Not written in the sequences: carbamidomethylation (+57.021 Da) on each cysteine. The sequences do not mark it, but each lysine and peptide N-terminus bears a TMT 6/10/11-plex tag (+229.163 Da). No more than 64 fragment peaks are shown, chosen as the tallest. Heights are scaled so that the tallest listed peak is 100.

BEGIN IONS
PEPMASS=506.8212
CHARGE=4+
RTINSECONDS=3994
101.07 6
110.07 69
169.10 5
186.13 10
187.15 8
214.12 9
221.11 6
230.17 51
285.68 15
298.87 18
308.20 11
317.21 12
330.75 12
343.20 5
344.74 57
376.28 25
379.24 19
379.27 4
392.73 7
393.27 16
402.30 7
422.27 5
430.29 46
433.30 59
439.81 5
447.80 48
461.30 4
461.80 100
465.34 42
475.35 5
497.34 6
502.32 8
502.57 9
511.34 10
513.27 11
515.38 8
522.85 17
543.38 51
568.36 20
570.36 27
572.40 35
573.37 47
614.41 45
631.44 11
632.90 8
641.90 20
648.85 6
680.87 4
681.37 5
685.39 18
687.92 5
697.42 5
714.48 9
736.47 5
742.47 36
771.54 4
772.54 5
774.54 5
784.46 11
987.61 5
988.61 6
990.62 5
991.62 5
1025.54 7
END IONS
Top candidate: SLIAQHTDKPVK, very high, 99%
Mods: only the fixed ones; Formula: C83[13C]12H161N20[15N]3O24; Precursor error: +7.8 ppm; Share of listed intensity explained: 48%; Backbone bonds with an ion: 11 of 11; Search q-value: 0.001; Protein's organism: Desulfitobacterium hafniense; Order taken from the database: none
Peaks accounted for:
376.28  y1
475.35  y2
572.40  y3
465.34  y4^2
522.85  y5^2
573.37  y6^2
641.90  y7^2
317.21  b1
430.29  b2
543.38  b3
614.41  b4
742.47  b5
632.90  y7-H2O^2
697.42  y8-NH3^2
402.30  a2
515.38  a3
714.48  a5
502.32  precursor-H2O^4
502.57  precursor-NH3^4
101.07  immonium Q
110.07  immonium H
230.17  whole tag

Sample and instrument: The origin of the sample is Desulfitobacterium hafniense DCB-2. Conditions of this sample: strain: DCB-2; material: cells; extract: OFF-Gel peptide fraction; fraction: 11. Protease for the digest: trypsin. The fragmentation method was HCD, and the measurements were made on Orbitrap Fusion Lumos.